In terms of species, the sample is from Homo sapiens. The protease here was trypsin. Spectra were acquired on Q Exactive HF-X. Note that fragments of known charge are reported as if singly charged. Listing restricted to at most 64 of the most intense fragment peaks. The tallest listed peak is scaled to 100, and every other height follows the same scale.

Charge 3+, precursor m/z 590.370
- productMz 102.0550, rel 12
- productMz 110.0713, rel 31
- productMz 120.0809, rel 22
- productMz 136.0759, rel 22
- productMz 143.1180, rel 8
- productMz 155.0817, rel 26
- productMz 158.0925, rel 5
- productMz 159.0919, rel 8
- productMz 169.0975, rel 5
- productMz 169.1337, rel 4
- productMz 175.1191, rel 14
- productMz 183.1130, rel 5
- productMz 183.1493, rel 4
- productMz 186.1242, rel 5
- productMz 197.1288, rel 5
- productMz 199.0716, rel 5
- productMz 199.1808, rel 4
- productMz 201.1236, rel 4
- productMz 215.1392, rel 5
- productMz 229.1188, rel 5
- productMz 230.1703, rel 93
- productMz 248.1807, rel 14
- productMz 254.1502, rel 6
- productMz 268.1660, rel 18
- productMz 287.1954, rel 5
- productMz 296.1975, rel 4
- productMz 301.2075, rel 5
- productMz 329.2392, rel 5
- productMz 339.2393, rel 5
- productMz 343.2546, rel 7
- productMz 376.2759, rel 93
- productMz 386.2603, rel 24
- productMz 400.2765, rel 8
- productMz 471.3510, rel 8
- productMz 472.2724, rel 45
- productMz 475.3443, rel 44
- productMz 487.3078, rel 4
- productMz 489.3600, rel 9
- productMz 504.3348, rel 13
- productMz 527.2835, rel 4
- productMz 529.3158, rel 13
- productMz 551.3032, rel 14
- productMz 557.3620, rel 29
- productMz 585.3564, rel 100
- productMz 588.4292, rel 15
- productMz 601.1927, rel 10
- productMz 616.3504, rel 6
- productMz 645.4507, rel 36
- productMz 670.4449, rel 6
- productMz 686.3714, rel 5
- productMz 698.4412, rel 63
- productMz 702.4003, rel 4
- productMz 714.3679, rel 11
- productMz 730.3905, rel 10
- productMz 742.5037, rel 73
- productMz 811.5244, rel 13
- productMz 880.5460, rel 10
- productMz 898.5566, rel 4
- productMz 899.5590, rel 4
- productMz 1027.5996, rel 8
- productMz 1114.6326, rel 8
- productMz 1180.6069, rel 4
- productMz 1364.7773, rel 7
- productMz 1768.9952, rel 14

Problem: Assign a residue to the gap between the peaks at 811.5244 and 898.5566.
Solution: Spacing 87.0322 -> serine (S), residue mass 87.0320.

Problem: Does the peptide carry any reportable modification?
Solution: Yes, the peptide carries a TMT 6/10/11-plex tag on the N-terminus and a TMT 6/10/11-plex tag on K13.

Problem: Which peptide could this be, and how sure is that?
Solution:
1. [TMT6plex]-AGNILLSEPGLVK[TMT6plex] (0.99)

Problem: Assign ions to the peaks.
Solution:
102.0550	immonium E
155.0817	internal PG
183.1130	internal LS-H2O
201.1236	internal LS
230.1703	intact tag
268.1660	internal PGL
301.2075	b1
376.2759	y1
472.2724	b3
475.3443	y2
557.3620	a4
585.3564	b4
588.4292	y3
645.4507	y4
670.4449	a5
698.4412	b5
742.5037	y5
811.5244	b6
880.5460	b7-H2O
898.5566	b7
1027.5996	b8